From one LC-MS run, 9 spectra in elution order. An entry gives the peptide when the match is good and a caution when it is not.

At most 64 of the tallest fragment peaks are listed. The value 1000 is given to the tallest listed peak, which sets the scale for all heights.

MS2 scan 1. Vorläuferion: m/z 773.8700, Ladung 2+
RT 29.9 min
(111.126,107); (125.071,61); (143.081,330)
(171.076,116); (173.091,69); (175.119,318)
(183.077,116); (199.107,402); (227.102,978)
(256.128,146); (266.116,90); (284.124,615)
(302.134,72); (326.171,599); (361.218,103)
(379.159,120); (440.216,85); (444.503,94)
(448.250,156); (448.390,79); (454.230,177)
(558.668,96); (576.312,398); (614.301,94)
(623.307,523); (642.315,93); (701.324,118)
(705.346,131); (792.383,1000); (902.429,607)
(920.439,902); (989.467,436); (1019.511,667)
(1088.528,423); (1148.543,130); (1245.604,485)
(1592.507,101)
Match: (+42.01)-ASTPEVQSEQSSVR
Confidence: high
Taxon: Homo sapiens
Observed mass: 1545.725 Da
Assigned peaks:
(111.126,107) [?]; (125.071,61) [?]; (143.081,330) [?]
(171.076,116) [?]; (173.091,69) [a2]; (175.119,318) [y1]
(183.077,116) [b2-H2O]; (199.107,402) [internal-TP]; (227.102,978) [internal-PE]
(256.128,146) [?]; (266.116,90) [?]; (284.124,615) [b3-H2O]
(302.134,72) [b3]; (326.171,599) [internal-PEV]; (361.218,103) [y3]
(379.159,120) [?]; (440.216,85) [?]; (444.503,94) [?]
(448.250,156) [y4]; (448.390,79) [?]; (454.230,177) [internal-PEVQ]
(558.668,96) [?]; (576.312,398) [y5]; (614.301,94) [y11-H2O 2+]
(623.307,523) [y11 2+]; (642.315,93) [?]; (701.324,118) [?]
(705.346,131) [y6]; (792.383,1000) [y7]; (902.429,607) [y8-H2O]
(920.439,902) [y8]; (989.467,436) [?]; (1019.511,667) [y9]
(1088.528,423) [?]; (1148.543,130) [y10]; (1245.604,485) [y11]
(1592.507,101) [?]

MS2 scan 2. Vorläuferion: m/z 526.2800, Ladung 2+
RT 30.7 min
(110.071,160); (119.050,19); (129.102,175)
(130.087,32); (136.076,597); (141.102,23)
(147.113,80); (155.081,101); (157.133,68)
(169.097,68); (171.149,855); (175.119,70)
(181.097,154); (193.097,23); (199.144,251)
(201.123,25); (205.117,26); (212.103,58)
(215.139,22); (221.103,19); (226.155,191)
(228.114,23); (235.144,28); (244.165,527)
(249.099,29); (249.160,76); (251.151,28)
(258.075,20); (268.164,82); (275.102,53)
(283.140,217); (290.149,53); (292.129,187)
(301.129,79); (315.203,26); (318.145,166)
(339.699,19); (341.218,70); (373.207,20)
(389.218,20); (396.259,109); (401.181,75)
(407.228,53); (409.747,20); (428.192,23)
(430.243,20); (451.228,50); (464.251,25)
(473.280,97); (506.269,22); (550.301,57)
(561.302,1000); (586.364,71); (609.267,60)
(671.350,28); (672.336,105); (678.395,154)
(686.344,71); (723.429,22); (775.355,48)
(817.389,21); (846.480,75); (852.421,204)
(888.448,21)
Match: VVYQPGYPK selected as M+1
Confidence: fairly high
Taxon: Homo sapiens
Observed mass: 1050.545 Da (M+1 peak)
Assigned peaks:
(110.071,160) [?]; (119.050,19) [?]; (129.102,175) [y1-H2O]
(130.087,32) [y1-NH3]; (136.076,597) [imm. Y]; (141.102,23) [?]
(147.113,80) [y1]; (155.081,101) [internal-PG]; (157.133,68) [?]
(169.097,68) [?]; (171.149,855) [a2]; (175.119,70) [?]
(181.097,154) [?]; (193.097,23) [?]; (199.144,251) [b2]
(201.123,25) [?]; (205.117,26) [?]; (212.103,58) [?]
(215.139,22) [?]; (221.103,19) [?]; (226.155,191) [y2-H2O]
(228.114,23) [?]; (235.144,28) [?]; (244.165,527) [y2]
(249.099,29) [?]; (249.160,76) [?]; (251.151,28) [?]
(258.075,20) [?]; (268.164,82) [?]; (275.102,53) [?]
(283.140,217) [internal-QPG]; (290.149,53) [?]; (292.129,187) [internal-YQ]
(301.129,79) [?]; (315.203,26) [?]; (318.145,166) [internal-PGY]
(339.699,19) [?]; (341.218,70) [?]; (373.207,20) [?]
(389.218,20) [y3-H2O]; (396.259,109) [?]; (401.181,75) [?]
(407.228,53) [y3]; (409.747,20) [?]; (428.192,23) [?]
(430.243,20) [?]; (451.228,50) [?]; (464.251,25) [y4]
(473.280,97) [?]; (506.269,22) [?]; (550.301,57) [?]
(561.302,1000) [y5]; (586.364,71) [?]; (609.267,60) [?]
(671.350,28) [?]; (672.336,105) [y6-NH3]; (678.395,154) [?]
(686.344,71) [?]; (723.429,22) [?]; (775.355,48) [?]
(817.389,21) [?]; (846.480,75) [?]; (852.421,204) [y7]
(888.448,21) [?]

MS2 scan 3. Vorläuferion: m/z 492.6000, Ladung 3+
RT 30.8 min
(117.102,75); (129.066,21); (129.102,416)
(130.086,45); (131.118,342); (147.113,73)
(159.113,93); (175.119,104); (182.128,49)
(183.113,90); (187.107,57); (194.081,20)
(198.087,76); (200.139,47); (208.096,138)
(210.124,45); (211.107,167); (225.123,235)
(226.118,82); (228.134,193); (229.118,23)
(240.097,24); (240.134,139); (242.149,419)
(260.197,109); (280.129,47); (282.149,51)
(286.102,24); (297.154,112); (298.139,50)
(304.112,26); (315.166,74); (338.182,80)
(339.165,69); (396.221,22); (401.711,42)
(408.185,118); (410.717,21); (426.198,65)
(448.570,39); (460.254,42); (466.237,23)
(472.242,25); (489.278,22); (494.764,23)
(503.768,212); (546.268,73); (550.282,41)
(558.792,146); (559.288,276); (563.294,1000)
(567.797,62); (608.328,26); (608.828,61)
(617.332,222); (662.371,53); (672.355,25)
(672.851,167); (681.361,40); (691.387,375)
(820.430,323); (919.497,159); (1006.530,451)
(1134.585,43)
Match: LQVQSVEKPQYR selected as M+1
Confidence: fairly high
Taxon: Homo sapiens
Observed mass: 1474.778 Da (M+1 peak)
Assigned peaks:
(117.102,75) [?]; (129.066,21) [?]; (129.102,416) [?]
(130.086,45) [?]; (131.118,342) [?]; (147.113,73) [?]
(159.113,93) [internal-SV-CO]; (175.119,104) [y1]; (182.128,49) [?]
(183.113,90) [?]; (187.107,57) [internal-SV]; (194.081,20) [?]
(198.087,76) [?]; (200.139,47) [internal-QV-CO]; (208.096,138) [?]
(210.124,45) [?]; (211.107,167) [internal-VE-H2O]; (225.123,235) [b2-NH3]
(226.118,82) [internal-PQ]; (228.134,193) [internal-QV]; (229.118,23) [internal-VE]
(240.097,24) [?]; (240.134,139) [?]; (242.149,419) [b2]
(260.197,109) [?]; (280.129,47) [?]; (282.149,51) [y4 2+]
(286.102,24) [?]; (297.154,112) [internal-VQS-H2O]; (298.139,50) [?]
(304.112,26) [?]; (315.166,74) [internal-VQS]; (338.182,80) [y2]
(339.165,69) [?]; (396.221,22) [?]; (401.711,42) [y6-H2O 2+]
(408.185,118) [?]; (410.717,21) [y6 2+]; (426.198,65) [?]
(448.570,39) [?]; (460.254,42) [y7 2+]; (466.237,23) [y3]
(472.242,25) [?]; (489.278,22) [?]; (494.764,23) [y8-H2O 2+]
(503.768,212) [y8 2+]; (546.268,73) [y4-NH3]; (550.282,41) [?]
(558.792,146) [y9-H2O 2+]; (559.288,276) [y9-NH3 2+]; (563.294,1000) [y4]
(567.797,62) [y9 2+]; (608.328,26) [y10-H2O 2+]; (608.828,61) [y10-H2O 2+ 13C]
(617.332,222) [y10 2+]; (662.371,53) [?]; (672.355,25) [y11-H2O 2+]
(672.851,167) [y11-NH3 2+]; (681.361,40) [y11 2+]; (691.387,375) [y5]
(820.430,323) [y6]; (919.497,159) [y7]; (1006.530,451) [y8]
(1134.585,43) [y9]

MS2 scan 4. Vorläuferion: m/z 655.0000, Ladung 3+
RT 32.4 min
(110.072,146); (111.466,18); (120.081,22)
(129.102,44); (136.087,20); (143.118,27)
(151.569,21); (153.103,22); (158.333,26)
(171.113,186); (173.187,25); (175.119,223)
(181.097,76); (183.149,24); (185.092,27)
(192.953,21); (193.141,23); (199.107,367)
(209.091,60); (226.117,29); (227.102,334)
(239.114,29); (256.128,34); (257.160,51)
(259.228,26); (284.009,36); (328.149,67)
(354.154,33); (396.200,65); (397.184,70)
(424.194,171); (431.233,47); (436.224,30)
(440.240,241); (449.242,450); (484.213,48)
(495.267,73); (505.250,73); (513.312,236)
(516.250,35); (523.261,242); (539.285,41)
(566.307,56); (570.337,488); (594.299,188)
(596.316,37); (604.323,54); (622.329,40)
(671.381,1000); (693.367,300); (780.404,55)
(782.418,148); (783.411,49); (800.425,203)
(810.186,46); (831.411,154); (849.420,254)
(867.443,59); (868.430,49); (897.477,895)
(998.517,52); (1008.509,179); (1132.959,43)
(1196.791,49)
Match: ASAGHVAVSSPTPETGPLQR selected as M+1
Confidence: fairly high
Taxon: Homo sapiens
Observed mass: 1961.978 Da (M+1 peak)
Assigned peaks:
(110.072,146) [imm. H]; (111.466,18) [?]; (120.081,22) [?]
(129.102,44) [?]; (136.087,20) [?]; (143.118,27) [internal-VA-CO]
(151.569,21) [?]; (153.103,22) [?]; (158.333,26) [?]
(171.113,186) [internal-VA]; (173.187,25) [?]; (175.119,223) [y1]
(181.097,76) [internal-PT-H2O]; (183.149,24) [?]; (185.092,27) [internal-SP]
(192.953,21) [?]; (193.141,23) [?]; (199.107,367) [internal-PT]
(209.091,60) [internal-PE-H2O]; (226.117,29) [?]; (227.102,334) [internal-PE]
(239.114,29) [?]; (256.128,34) [internal-TGP]; (257.160,51) [y4 2+]
(259.228,26) [?]; (284.009,36) [?]; (328.149,67) [internal-TPE]
(354.154,33) [?]; (396.200,65) [a5]; (397.184,70) [?]
(424.194,171) [b5]; (431.233,47) [?]; (436.224,30) [?]
(440.240,241) [y8-H2O 2+]; (449.242,450) [y8 2+]; (484.213,48) [?]
(495.267,73) [a6]; (505.250,73) [b6-H2O]; (513.312,236) [y4]
(516.250,35) [?]; (523.261,242) [b6]; (539.285,41) [y10-H2O 2+]
(566.307,56) [a7]; (570.337,488) [y5]; (594.299,188) [b7]
(596.316,37) [?]; (604.323,54) [?]; (622.329,40) [?]
(671.381,1000) [y6]; (693.367,300) [b8]; (780.404,55) [b9]
(782.418,148) [y7-H2O]; (783.411,49) [?]; (800.425,203) [y7]
(810.186,46) [?]; (831.411,154) [?]; (849.420,254) [b10-H2O]
(867.443,59) [?]; (868.430,49) [?]; (897.477,895) [y8]
(998.517,52) [y9]; (1008.509,179) [?]; (1132.959,43) [?]
(1196.791,49) [?]

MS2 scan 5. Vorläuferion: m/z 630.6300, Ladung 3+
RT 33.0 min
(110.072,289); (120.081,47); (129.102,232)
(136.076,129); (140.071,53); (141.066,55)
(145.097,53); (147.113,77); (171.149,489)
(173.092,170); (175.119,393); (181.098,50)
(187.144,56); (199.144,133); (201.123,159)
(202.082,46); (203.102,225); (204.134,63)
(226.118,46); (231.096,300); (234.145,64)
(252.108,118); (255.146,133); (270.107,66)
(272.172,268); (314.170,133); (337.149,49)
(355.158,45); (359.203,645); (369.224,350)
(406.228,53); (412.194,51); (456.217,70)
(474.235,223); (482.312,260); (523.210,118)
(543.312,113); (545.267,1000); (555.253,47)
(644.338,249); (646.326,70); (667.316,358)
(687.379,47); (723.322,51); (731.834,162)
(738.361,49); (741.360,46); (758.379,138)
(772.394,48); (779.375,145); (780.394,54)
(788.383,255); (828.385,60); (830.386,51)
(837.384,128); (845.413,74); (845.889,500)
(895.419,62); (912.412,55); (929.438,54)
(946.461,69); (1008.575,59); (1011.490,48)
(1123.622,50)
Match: GTENGVN(+0.98)GTLTSNVADSPR
Confidence: low
Not ruled out: GTEN(+0.98)GVNGTLTSNVADSPR (low)
The site of the modification is ambiguous.
Taxon: Homo sapiens
Observed mass: 1888.868 Da
Assigned peaks (best match):
(110.072,289) [?]; (120.081,47) [?]; (129.102,232) [?]
(136.076,129) [?]; (140.071,53) [?]; (141.066,55) [b2-H2O]
(145.097,53) [?]; (147.113,77) [?]; (171.149,489) [?]
(173.092,170) [?]; (175.119,393) [y1]; (181.098,50) [?]
(187.144,56) [?]; (199.144,133) [?]; (201.123,159) [?]
(202.082,46) [?]; (203.102,225) [?]; (204.134,63) [?]
(226.118,46) [?]; (231.096,300) [?]; (234.145,64) [?]
(252.108,118) [?]; (255.146,133) [y2-NH3]; (270.107,66) [b3-H2O]
(272.172,268) [y2]; (314.170,133) [?]; (337.149,49) [?]
(355.158,45) [?]; (359.203,645) [y3]; (369.224,350) [?]
(406.228,53) [?]; (412.194,51) [?]; (456.217,70) [y4-H2O]
(474.235,223) [y4]; (482.312,260) [?]; (523.210,118) [?]
(543.312,113) [?]; (545.267,1000) [y5]; (555.253,47) [?]
(644.338,249) [y6]; (646.326,70) [?]; (667.316,358) [?]
(687.379,47) [?]; (723.322,51) [?]; (731.834,162) [?]
(738.361,49) [?]; (741.360,46) [y7-NH3]; (758.379,138) [y7]
(772.394,48) [?]; (779.375,145) [?]; (780.394,54) [?]
(788.383,255) [?]; (828.385,60) [y8-NH3]; (830.386,51) [?]
(837.384,128) [?]; (845.413,74) [y8]; (845.889,500) [?]
(895.419,62) [?]; (912.412,55) [?]; (929.438,54) [y9-NH3]
(946.461,69) [y9]; (1008.575,59) [?]; (1011.490,48) [?]
(1123.622,50) [?]

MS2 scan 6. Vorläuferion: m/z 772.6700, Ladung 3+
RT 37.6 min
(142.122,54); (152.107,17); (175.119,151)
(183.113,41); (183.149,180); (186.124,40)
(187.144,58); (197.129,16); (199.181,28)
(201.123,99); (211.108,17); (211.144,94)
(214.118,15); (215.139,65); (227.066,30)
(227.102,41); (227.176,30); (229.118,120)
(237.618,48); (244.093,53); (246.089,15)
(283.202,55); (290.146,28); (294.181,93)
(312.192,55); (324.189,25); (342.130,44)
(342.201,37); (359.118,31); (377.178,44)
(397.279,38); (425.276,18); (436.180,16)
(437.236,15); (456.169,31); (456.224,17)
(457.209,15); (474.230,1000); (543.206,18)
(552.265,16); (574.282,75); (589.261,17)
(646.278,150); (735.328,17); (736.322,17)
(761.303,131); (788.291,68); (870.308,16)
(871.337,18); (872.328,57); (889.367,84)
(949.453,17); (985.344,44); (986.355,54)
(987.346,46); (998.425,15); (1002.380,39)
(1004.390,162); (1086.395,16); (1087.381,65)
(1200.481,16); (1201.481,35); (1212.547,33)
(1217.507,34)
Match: LTPLPEDNSMNVDQDGDPSDR selected as M+1
Confidence: low
Not ruled out: LTPLPEDN(+0.98)SMNVDQDGDPSDR (low); LTPLPEDNSMN(+0.98)VDQDGDPSDR (very low)
Taxon: Homo sapiens
Observed mass: 2314.988 Da (M+1 peak)
Assigned peaks (best match):
(142.122,54) [?]; (152.107,17) [?]; (175.119,151) [y1]
(183.113,41) [?]; (183.149,180) [internal-PL-CO]; (186.124,40) [internal-NV-CO]
(187.144,58) [a2]; (197.129,16) [b2-H2O]; (199.181,28) [?]
(201.123,99) [?]; (211.108,17) [?]; (211.144,94) [internal-PL]
(214.118,15) [internal-NV]; (215.139,65) [b2]; (227.066,30) [?]
(227.102,41) [internal-PE]; (227.176,30) [?]; (229.118,120) [?]
(237.618,48) [y4 2+]; (244.093,53) [internal-DQ]; (246.089,15) [internal-MN]
(283.202,55) [?]; (290.146,28) [y2]; (294.181,93) [b3-H2O]
(312.192,55) [b3]; (324.189,25) [?]; (342.130,44) [internal-PED]
(342.201,37) [?]; (359.118,31) [internal-EDN]; (377.178,44) [y3]
(397.279,38) [a4]; (425.276,18) [b4]; (436.180,16) [y8-H2O 2+]
(437.236,15) [internal-PLPE]; (456.169,31) [internal-PEDN]; (456.224,17) [y4-H2O]
(457.209,15) [y4-NH3]; (474.230,1000) [y4]; (543.206,18) [internal-PEDNS]
(552.265,16) [internal-PLPED]; (574.282,75) [?]; (589.261,17) [y5]
(646.278,150) [y6]; (735.328,17) [?]; (736.322,17) [?]
(761.303,131) [y7]; (788.291,68) [?]; (870.308,16) [?]
(871.337,18) [?]; (872.328,57) [?]; (889.367,84) [y8]
(949.453,17) [b9-H2O]; (985.344,44) [?]; (986.355,54) [?]
(987.346,46) [?]; (998.425,15) [?]; (1002.380,39) [?]
(1004.390,162) [y9]; (1086.395,16) [?]; (1087.381,65) [?]
(1200.481,16) [y11-NH3]; (1201.481,35) [y11-NH3 13C]; (1212.547,33) [b11]
(1217.507,34) [y11]

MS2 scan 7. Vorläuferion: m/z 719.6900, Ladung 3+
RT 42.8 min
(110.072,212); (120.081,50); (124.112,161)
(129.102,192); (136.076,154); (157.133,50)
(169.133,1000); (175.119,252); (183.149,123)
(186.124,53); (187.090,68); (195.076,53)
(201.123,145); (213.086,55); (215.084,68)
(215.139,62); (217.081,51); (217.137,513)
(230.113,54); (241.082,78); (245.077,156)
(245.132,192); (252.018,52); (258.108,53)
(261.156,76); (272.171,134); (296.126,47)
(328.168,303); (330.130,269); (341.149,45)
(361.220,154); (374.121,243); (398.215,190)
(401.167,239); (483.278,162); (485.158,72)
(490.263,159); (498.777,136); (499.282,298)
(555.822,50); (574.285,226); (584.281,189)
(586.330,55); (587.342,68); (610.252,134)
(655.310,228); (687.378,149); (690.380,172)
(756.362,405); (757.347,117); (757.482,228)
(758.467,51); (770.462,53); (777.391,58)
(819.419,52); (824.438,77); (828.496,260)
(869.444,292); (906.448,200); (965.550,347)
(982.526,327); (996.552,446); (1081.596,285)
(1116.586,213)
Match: LMETQEEDVVLLTAGEHNK selected as M+1
Confidence: fairly high
Taxon: Homo sapiens
Observed mass: 2156.048 Da (M+1 peak)
Assigned peaks:
(110.072,212) [imm. H]; (120.081,50) [?]; (124.112,161) [?]
(129.102,192) [y1-H2O]; (136.076,154) [?]; (157.133,50) [?]
(169.133,1000) [?]; (175.119,252) [?]; (183.149,123) [?]
(186.124,53) [?]; (187.090,68) [?]; (195.076,53) [?]
(201.123,145) [?]; (213.086,55) [?]; (215.084,68) [?]
(215.139,62) [?]; (217.081,51) [?]; (217.137,513) [a2]
(230.113,54) [internal-TAG]; (241.082,78) [?]; (245.077,156) [?]
(245.132,192) [b2]; (252.018,52) [?]; (258.108,53) [internal-AGE]
(261.156,76) [y2]; (272.171,134) [?]; (296.126,47) [?]
(328.168,303) [?]; (330.130,269) [?]; (341.149,45) [?]
(361.220,154) [?]; (374.121,243) [internal-EED]; (398.215,190) [y3]
(401.167,239) [?]; (483.278,162) [?]; (485.158,72) [?]
(490.263,159) [?]; (498.777,136) [?]; (499.282,298) [?]
(555.822,50) [?]; (574.285,226) [?]; (584.281,189) [y5]
(586.330,55) [?]; (587.342,68) [?]; (610.252,134) [?]
(655.310,228) [y6]; (687.378,149) [?]; (690.380,172) [?]
(756.362,405) [y7]; (757.347,117) [?]; (757.482,228) [?]
(758.467,51) [?]; (770.462,53) [?]; (777.391,58) [y14 2+]
(819.419,52) [?]; (824.438,77) [?]; (828.496,260) [?]
(869.444,292) [y8]; (906.448,200) [?]; (965.550,347) [?]
(982.526,327) [y9]; (996.552,446) [?]; (1081.596,285) [y10]
(1116.586,213) [?]

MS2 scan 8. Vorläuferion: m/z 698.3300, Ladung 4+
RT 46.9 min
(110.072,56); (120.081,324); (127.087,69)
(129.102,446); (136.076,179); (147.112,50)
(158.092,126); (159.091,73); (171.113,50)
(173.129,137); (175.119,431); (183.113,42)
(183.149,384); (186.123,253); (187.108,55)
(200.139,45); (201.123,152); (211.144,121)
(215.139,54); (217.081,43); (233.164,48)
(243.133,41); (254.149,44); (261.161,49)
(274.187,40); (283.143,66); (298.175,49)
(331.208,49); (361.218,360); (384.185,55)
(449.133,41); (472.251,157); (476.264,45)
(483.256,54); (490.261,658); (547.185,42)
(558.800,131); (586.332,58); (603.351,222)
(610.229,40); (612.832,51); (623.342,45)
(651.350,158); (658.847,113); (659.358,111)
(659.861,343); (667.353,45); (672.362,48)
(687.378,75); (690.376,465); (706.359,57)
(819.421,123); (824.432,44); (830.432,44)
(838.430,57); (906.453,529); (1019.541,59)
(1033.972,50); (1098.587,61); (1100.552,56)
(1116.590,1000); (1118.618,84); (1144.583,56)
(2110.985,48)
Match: (+42.01)-VEEC(+57.02)RGPTDC(+57.02)GWGKPISESLESVR
Confidence: fairly high
Taxon: Homo sapiens
Observed mass: 2789.291 Da
Assigned peaks:
(110.072,56) [?]; (120.081,324) [?]; (127.087,69) [?]
(129.102,446) [?]; (136.076,179) [?]; (147.112,50) [?]
(158.092,126) [y1-NH3]; (159.091,73) [imm. W]; (171.113,50) [?]
(173.129,137) [internal-IS-CO]; (175.119,431) [y1]; (183.113,42) [internal-IS-H2O]
(183.149,384) [internal-PI-CO]; (186.123,253) [internal-GK]; (187.108,55) [internal-SV]
(200.139,45) [?]; (201.123,152) [internal-IS]; (211.144,121) [internal-PI]
(215.139,54) [?]; (217.081,43) [internal-TD]; (233.164,48) [?]
(243.133,41) [a2]; (254.149,44) [?]; (261.161,49) [?]
(274.187,40) [y2]; (283.143,66) [?]; (298.175,49) [internal-PIS]
(331.208,49) [?]; (361.218,360) [y3]; (384.185,55) [?]
(449.133,41) [?]; (472.251,157) [y4-H2O]; (476.264,45) [?]
(483.256,54) [?]; (490.261,658) [y4]; (547.185,42) [?]
(558.800,131) [y10 2+]; (586.332,58) [?]; (603.351,222) [y5]
(610.229,40) [?]; (612.832,51) [?]; (623.342,45) [?]
(651.350,158) [y12 2+]; (658.847,113) [?]; (659.358,111) [?]
(659.861,343) [?]; (667.353,45) [?]; (672.362,48) [y6-H2O]
(687.378,75) [?]; (690.376,465) [y6]; (706.359,57) [?]
(819.421,123) [y7]; (824.432,44) [?]; (830.432,44) [?]
(838.430,57) [?]; (906.453,529) [y8]; (1019.541,59) [y9]
(1033.972,50) [?]; (1098.587,61) [y10-H2O]; (1100.552,56) [?]
(1116.590,1000) [y10]; (1118.618,84) [?]; (1144.583,56) [?]
(2110.985,48) [?]

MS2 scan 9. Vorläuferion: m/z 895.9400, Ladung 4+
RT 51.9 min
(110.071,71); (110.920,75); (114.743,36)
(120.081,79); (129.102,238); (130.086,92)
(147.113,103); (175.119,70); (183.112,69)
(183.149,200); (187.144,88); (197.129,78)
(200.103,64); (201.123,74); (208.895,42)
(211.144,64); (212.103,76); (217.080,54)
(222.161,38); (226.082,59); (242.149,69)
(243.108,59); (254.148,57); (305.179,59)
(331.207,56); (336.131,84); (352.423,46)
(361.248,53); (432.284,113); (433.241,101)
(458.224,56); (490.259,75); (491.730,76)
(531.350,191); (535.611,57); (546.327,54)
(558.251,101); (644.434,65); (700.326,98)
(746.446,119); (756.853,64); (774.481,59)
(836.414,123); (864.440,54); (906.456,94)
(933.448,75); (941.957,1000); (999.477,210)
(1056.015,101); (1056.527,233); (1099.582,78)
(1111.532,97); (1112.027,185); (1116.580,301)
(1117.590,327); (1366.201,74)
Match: NQKDDVAQTDLLQIDPNFGSKEDFDSLLQSAK selected as M+1
Confidence: fairly high
Taxon: Homo sapiens
Observed mass: 3579.731 Da (M+1 peak)
Assigned peaks:
(110.071,71) [?]; (110.920,75) [?]; (114.743,36) [?]
(120.081,79) [imm. F]; (129.102,238) [y1-H2O]; (130.086,92) [y1-NH3]
(147.113,103) [y1]; (175.119,70) [?]; (183.112,69) [?]
(183.149,200) [?]; (187.144,88) [?]; (197.129,78) [?]
(200.103,64) [internal-AQ]; (201.123,74) [y2-NH3]; (208.895,42) [?]
(211.144,64) [?]; (212.103,76) [internal-PN]; (217.080,54) [internal-TD]
(222.161,38) [?]; (226.082,59) [b2-NH3]; (242.149,69) [internal-LQ]
(243.108,59) [b2]; (254.148,57) [?]; (305.179,59) [y3]
(331.207,56) [?]; (336.131,84) [?]; (352.423,46) [?]
(361.248,53) [?]; (432.284,113) [?]; (433.241,101) [y4]
(458.224,56) [internal-KDDV]; (490.259,75) [?]; (491.730,76) [b9-H2O 2+]
(531.350,191) [?]; (535.611,57) [?]; (546.327,54) [y5]
(558.251,101) [b10 2+]; (644.434,65) [?]; (700.326,98) [b6]
(746.446,119) [y7]; (756.853,64) [?]; (774.481,59) [?]
(836.414,123) [y15 2+]; (864.440,54) [?]; (906.456,94) [?]
(933.448,75) [y17-NH3 2+]; (941.957,1000) [y17 2+]; (999.477,210) [y18 2+]
(1056.015,101) [y19 2+]; (1056.527,233) [?]; (1099.582,78) [?]
(1111.532,97) [y20-NH3 2+]; (1112.027,185) [y20-NH3 2+ 13C]; (1116.580,301) [?]
(1117.590,327) [?]; (1366.201,74) [?]

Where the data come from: Sampled organism(s): Homo sapiens. The digesting enzyme was trypsin. The peptide ions were fragmented by HCD.